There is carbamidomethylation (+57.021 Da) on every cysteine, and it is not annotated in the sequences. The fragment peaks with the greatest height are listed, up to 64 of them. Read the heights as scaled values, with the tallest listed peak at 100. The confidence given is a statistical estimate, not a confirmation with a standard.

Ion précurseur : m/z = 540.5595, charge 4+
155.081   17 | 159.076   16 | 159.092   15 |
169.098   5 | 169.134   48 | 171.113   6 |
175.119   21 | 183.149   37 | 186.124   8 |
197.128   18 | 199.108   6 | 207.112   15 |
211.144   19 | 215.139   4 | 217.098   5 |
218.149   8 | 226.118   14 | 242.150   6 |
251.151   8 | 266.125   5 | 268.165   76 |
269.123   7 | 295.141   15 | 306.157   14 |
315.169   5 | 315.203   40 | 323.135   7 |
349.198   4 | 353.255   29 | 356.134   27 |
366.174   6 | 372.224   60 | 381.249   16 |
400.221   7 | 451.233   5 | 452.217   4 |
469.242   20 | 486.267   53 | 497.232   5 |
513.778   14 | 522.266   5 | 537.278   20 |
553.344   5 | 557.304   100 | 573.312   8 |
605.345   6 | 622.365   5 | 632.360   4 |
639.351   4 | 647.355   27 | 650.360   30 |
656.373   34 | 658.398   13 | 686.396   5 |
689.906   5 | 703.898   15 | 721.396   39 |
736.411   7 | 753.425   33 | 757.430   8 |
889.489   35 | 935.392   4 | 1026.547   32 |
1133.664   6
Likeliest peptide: TGLQHLAPAHPLGLPVANGPAK [near certain]
Mods: none
Elemental formula: C98H159N29O26
Matched intensity: 79%
Cleavages seen: 15 of 21
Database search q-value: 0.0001
Protein match: Diacylglycerol kinase iota (Dgki, D3YWQ0)
Organism: Mus musculus
Measured neutral mass: 2158.209 Da
Residues whose order the peaks leave open: T1-G2, L3-Q4, P8-A9, P11-G13, A21-K22
Assigned peaks: 557.304 = y6, 268.165 = int. PLG, 372.224 = y4, 486.267 = y5, 169.134 = int. PV-CO, 315.203 = y3, 721.396 = b7, 183.149 = int. PL-CO, 889.489 = b9, 656.373 = y7, 753.425 = y8, 1026.547 = b10, 650.360 = b6, 647.355 = b13^2+, 469.242 = y5-NH3, 537.278 = b5, 211.144 = int. PL, 197.128 = int. PV, 155.081 = int. GP, 381.249 = int. PLGL, 159.076 = b2, 703.898 = b14^2+, 513.778 = b10^2+, 226.118 = int. GPA, 306.157 = int. PAH, 218.149 = y2, 573.312 = int. PAHPLG, 251.151 = int. HL, 400.221 = b4, 269.123 = int. NGP, 242.150 = int. LQ, 171.113 = int. GL, 1133.664 = y12, 622.365 = a6, 169.098 = int. AP, 266.125 = int. QH, 639.351 = y7-NH3

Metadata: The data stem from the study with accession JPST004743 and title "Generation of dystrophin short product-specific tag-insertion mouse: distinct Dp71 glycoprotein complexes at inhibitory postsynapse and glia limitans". This one is from Mus musculus. Cleaved with trypsin. Fragment spectra were generated by HCD and measured on Q Exactive.